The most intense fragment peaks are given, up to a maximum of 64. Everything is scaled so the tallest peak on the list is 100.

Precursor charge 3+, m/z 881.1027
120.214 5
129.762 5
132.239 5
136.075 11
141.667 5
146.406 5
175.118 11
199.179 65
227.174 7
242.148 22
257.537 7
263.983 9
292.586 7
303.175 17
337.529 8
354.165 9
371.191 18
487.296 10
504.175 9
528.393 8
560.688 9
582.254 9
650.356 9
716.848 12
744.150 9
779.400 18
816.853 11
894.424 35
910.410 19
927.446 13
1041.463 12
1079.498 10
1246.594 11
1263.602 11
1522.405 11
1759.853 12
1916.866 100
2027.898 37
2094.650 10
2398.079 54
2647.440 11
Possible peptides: {"ILQELQPHDGDILQM[Oxidation]DEYALQR": "near certain"}
PTMs: oxidation on M15; Precursor mass error: +0.3 ppm; Matched intensity: 70%; Bond coverage: 12 of 21; Observed mass: 2640.286 Da; Stretches of unproven order: Q3-E4, L5-Q6, H8-D11, I12-Q14, A19-L20
Peak identities:
120.214 5 ?
129.762 5 ?
132.239 5 ?
136.075 11 imm(Y)
141.667 5 ?
146.406 5 ?
175.118 11 y1
199.179 65 a2
227.174 7 b2
242.148 22 internal LQ
257.537 7 ?
263.983 9 ?
292.586 7 ?
303.175 17 y2
337.529 8 ?
354.165 9 ?
371.191 18 internal LQE
487.296 10 y4
504.175 9 ?
528.393 8 ?
560.688 9 ?
582.254 9 ?
650.356 9 y5
716.848 12 ?
744.150 9 ?
779.400 18 y6
816.853 11 ?
894.424 35 y7
910.410 19 y15++
927.446 13 ?
1041.463 12 y8
1079.498 10 y18++
1246.594 11 b11
1263.602 11 ?
1522.405 11 ?
1759.853 12 ?
1916.866 100 y16
2027.898 37 y17-NH3
2094.650 10 ?
2398.079 54 y20-NH3
2647.440 11 ?

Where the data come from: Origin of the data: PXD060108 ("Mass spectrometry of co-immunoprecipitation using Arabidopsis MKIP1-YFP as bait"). Organism(s): Arabidopsis thaliana. Conditions of this sample: strain: Col-0; extract: anti-YFP co-immunoprecipitate. Enzyme used for proteolysis: trypsin. Spectra from Q Exactive. Fragment m/z values are singly charged equivalents where a charge could be assigned, and as recorded otherwise.